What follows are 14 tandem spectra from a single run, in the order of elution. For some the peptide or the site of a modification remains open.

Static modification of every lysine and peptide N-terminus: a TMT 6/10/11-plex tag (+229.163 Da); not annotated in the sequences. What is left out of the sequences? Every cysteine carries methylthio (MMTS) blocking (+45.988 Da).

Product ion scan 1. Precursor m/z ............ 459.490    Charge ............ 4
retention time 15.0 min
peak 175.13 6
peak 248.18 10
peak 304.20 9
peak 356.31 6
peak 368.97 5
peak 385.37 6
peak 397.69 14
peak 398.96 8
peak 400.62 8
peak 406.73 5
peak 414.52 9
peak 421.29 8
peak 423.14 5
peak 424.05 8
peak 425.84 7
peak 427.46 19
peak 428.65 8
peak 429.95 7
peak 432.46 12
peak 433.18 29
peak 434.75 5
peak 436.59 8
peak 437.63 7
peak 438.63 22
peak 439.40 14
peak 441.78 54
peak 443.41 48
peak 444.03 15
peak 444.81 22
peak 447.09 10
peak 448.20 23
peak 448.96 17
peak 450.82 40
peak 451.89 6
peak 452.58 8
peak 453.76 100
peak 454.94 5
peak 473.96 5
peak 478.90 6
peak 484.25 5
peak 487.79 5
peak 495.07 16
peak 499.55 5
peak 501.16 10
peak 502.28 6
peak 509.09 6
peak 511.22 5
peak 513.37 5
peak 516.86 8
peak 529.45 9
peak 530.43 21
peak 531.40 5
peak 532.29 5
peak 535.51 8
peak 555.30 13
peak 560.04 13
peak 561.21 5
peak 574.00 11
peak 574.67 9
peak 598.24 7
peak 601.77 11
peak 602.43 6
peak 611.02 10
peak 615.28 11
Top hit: not identified

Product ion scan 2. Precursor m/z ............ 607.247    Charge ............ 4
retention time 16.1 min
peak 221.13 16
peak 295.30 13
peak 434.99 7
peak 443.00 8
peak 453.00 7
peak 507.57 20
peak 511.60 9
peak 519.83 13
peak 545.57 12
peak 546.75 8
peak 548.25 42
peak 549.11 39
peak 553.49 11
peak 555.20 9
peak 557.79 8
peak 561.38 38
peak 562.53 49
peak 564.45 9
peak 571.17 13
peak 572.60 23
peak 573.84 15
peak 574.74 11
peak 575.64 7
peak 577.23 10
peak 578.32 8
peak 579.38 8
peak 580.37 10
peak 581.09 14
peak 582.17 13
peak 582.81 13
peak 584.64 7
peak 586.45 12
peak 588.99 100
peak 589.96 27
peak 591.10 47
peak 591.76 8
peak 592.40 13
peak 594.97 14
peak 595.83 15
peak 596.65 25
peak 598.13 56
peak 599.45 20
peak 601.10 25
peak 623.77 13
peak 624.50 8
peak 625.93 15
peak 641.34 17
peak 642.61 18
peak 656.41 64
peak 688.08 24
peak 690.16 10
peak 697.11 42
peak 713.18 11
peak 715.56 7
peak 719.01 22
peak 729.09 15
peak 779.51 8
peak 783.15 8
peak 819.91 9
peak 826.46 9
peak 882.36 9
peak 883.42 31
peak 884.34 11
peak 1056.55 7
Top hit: unknown

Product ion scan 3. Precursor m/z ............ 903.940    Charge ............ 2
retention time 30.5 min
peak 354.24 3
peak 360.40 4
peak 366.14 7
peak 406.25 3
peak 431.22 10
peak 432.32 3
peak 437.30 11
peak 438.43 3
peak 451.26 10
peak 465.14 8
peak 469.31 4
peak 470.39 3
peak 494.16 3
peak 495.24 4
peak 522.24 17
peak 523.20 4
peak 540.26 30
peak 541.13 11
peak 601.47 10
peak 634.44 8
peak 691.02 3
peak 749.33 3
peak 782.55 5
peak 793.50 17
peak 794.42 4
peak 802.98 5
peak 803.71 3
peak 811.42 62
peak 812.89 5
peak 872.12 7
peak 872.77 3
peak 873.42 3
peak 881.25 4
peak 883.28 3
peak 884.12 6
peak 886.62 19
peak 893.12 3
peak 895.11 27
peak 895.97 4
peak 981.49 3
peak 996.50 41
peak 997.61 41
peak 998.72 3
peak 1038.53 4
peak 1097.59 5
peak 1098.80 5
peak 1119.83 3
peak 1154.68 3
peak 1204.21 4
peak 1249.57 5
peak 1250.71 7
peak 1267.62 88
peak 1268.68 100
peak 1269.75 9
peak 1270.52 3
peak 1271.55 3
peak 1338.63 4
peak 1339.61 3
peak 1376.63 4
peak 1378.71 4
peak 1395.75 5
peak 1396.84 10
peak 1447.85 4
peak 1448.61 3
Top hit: no confident match

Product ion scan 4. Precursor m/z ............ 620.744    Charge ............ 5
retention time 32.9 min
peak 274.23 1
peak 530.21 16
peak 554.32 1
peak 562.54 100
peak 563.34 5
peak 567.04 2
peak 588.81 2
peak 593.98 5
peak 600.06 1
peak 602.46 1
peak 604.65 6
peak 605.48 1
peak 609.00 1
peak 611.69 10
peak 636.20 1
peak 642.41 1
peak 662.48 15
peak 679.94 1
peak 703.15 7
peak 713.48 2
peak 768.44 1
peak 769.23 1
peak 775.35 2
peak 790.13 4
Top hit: unknown

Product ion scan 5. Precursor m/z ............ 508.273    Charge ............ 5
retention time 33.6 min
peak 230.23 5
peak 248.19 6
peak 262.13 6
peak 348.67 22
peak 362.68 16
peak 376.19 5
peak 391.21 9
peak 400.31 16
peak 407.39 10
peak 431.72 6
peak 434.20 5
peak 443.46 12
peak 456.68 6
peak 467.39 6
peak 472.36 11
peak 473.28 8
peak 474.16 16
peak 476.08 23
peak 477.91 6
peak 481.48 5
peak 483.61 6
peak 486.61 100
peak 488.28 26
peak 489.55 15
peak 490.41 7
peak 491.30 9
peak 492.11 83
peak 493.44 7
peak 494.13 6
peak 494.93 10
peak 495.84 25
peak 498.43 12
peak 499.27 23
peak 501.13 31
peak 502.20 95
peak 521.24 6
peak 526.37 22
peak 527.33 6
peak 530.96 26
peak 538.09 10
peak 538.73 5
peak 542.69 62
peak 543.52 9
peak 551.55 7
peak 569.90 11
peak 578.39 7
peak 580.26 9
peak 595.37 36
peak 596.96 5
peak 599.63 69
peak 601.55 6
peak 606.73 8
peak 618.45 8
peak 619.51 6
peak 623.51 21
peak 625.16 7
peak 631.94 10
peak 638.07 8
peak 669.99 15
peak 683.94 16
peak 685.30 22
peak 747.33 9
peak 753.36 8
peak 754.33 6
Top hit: not identified

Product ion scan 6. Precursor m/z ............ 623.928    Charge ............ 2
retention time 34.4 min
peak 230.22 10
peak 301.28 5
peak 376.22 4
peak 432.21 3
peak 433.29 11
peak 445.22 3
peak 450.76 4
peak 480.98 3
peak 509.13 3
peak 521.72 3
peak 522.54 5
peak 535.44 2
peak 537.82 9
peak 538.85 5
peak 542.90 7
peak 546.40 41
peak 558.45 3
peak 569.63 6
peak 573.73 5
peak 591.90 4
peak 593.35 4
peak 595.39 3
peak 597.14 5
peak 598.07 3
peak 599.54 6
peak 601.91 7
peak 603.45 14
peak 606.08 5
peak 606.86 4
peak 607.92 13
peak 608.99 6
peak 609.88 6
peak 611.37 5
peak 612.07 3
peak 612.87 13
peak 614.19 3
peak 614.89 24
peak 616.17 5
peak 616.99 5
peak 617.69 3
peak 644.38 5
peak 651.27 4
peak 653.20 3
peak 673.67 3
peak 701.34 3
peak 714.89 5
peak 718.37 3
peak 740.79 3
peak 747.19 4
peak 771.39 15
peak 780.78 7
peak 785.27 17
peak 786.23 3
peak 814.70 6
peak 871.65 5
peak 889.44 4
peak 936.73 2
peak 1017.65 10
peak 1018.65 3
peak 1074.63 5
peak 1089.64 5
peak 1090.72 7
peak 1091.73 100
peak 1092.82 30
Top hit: unassigned

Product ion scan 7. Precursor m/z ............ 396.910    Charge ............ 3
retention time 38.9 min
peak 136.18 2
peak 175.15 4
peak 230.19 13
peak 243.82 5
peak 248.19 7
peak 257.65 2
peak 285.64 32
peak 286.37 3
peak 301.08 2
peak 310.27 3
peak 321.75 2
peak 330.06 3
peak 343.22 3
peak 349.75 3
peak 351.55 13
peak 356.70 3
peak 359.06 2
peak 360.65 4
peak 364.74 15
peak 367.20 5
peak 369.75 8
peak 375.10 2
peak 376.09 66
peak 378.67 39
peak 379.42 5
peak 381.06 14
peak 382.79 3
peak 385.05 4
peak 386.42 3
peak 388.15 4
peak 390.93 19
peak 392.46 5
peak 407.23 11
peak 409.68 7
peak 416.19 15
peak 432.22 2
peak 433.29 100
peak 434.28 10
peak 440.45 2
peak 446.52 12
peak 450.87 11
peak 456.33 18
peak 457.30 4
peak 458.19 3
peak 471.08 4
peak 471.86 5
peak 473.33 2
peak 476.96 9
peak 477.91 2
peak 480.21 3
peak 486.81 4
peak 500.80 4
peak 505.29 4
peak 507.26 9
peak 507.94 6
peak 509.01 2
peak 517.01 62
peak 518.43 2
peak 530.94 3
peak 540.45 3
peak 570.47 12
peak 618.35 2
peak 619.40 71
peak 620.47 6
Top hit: unknown

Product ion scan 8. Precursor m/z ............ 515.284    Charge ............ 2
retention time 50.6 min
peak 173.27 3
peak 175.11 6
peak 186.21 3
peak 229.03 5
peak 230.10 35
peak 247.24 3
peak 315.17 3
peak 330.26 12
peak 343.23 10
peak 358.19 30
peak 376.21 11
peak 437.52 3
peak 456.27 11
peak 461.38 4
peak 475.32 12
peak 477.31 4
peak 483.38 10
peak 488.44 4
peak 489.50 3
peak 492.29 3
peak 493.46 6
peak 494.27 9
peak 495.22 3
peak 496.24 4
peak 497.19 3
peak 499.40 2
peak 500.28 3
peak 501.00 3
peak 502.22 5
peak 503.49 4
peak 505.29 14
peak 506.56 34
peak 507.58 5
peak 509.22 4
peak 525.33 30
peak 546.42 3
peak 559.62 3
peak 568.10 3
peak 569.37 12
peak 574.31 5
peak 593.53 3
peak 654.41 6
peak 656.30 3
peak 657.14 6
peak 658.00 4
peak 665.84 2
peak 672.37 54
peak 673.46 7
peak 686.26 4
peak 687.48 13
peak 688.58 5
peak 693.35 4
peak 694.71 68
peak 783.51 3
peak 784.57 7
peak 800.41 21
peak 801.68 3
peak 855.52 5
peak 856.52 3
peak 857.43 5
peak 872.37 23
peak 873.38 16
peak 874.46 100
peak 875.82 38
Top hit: none found

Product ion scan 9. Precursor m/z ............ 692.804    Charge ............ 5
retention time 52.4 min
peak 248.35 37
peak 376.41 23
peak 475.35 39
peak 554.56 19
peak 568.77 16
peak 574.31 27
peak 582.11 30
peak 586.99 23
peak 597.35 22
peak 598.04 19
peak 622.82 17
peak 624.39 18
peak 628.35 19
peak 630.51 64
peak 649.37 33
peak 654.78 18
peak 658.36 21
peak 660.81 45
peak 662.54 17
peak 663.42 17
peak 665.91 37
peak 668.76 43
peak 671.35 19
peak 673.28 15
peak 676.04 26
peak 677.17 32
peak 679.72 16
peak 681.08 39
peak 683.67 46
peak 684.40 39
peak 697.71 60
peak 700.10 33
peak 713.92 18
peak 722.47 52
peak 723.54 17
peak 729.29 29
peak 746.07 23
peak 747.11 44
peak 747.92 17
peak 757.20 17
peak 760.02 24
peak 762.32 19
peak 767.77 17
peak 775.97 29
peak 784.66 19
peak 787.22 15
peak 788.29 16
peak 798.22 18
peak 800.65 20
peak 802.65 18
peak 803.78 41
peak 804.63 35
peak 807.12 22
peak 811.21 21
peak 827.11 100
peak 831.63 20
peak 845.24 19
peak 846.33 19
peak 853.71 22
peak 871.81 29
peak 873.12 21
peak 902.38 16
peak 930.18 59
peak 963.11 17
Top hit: unidentified

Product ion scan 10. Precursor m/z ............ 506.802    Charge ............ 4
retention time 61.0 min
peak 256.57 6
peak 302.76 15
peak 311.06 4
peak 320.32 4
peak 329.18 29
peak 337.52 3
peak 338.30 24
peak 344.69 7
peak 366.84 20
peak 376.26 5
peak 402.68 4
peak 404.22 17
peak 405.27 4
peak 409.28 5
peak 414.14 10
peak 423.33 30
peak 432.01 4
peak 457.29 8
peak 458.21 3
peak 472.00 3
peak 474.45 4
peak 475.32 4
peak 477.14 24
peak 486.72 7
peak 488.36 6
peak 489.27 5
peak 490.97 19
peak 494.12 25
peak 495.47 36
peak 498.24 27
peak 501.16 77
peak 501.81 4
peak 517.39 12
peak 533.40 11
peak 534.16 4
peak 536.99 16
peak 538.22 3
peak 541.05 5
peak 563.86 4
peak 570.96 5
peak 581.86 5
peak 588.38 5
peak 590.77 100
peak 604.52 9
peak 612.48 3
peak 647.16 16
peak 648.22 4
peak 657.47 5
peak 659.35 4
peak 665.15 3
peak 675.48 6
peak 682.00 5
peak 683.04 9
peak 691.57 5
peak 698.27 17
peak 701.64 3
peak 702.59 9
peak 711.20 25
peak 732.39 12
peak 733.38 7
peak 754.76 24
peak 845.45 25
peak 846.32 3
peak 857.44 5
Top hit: no peptide assigned

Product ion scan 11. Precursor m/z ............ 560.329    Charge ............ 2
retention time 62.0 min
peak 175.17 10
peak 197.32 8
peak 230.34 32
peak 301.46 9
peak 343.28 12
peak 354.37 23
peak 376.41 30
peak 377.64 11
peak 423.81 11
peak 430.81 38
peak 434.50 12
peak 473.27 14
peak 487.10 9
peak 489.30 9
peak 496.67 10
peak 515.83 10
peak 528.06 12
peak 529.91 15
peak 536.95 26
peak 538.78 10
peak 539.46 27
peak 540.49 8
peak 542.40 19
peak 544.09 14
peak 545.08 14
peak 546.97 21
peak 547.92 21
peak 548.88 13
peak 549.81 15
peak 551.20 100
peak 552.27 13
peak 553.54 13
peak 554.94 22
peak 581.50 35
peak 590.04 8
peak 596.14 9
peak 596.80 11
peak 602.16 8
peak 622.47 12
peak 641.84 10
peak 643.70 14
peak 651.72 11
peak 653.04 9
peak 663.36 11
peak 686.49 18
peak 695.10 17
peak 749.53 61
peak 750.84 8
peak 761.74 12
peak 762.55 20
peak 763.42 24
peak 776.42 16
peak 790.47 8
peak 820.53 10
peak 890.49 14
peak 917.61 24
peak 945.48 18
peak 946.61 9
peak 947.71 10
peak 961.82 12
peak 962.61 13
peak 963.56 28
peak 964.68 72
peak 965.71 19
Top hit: GFFPAPVR (0.40)
Peak annotations:
175.17  y1
539.46  y5
686.49  y6
581.50  b3
749.53  b5
551.20  prec-H2O++
540.49  y5 isotope

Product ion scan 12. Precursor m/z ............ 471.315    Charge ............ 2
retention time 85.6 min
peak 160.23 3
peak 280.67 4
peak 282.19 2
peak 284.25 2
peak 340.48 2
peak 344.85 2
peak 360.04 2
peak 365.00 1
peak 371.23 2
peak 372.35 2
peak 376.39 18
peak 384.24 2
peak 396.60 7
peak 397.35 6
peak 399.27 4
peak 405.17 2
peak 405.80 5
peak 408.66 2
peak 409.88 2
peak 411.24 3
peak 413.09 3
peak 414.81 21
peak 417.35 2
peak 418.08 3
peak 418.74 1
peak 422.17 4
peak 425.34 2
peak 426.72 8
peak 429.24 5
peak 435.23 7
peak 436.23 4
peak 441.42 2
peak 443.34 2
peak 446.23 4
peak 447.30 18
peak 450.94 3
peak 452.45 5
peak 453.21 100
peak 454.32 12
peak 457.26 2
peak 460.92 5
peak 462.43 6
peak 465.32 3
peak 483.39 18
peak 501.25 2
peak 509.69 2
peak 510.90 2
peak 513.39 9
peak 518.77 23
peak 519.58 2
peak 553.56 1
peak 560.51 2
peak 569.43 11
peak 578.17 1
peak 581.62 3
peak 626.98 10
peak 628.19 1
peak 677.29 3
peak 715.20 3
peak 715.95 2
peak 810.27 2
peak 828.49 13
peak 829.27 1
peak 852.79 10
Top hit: no confident match

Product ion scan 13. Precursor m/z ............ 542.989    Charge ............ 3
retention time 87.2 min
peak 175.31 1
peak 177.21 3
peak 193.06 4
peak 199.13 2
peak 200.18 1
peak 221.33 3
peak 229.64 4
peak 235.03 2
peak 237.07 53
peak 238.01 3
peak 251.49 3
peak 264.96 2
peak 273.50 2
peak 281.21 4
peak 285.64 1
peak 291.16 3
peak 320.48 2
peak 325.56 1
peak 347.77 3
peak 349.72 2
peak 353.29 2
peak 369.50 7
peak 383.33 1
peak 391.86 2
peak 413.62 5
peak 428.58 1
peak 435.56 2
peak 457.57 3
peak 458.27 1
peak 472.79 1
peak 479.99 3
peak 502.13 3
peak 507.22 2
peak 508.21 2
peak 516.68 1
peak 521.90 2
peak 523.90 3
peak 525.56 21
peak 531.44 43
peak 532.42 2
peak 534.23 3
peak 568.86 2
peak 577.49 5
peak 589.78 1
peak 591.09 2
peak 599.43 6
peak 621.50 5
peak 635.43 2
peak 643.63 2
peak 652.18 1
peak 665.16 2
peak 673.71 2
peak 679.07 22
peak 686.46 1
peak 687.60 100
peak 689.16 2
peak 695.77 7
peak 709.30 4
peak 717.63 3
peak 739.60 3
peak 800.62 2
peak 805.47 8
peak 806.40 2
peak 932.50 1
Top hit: unknown

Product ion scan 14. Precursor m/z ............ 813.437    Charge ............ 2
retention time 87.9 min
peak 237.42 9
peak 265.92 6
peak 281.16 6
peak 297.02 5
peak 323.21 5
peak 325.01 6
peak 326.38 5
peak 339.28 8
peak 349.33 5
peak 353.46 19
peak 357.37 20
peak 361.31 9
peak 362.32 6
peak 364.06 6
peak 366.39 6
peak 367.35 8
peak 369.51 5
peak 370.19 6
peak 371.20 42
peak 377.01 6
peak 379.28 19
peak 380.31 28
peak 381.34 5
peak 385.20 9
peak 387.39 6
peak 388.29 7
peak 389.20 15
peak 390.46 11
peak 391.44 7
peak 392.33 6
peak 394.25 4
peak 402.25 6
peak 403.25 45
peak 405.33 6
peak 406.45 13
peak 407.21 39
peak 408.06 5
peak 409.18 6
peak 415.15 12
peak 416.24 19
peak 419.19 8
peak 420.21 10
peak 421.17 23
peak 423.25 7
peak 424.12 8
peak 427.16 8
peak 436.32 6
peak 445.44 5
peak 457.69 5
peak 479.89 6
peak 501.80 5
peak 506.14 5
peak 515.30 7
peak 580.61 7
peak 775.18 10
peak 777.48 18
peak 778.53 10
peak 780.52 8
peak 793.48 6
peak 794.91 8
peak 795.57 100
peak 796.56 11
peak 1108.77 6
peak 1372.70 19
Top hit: unassigned

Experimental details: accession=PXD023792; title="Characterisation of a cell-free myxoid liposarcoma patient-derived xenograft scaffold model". Material from Homo sapiens was analysed. Sample conditions: material: decellularised tumour scaffold; clinical group: myxoid liposarcoma. The proteins had been digested by trypsin. Precursors were fragmented using CID; instrument: Orbitrap Fusion. Fragment tolerance: 0.5 m/z.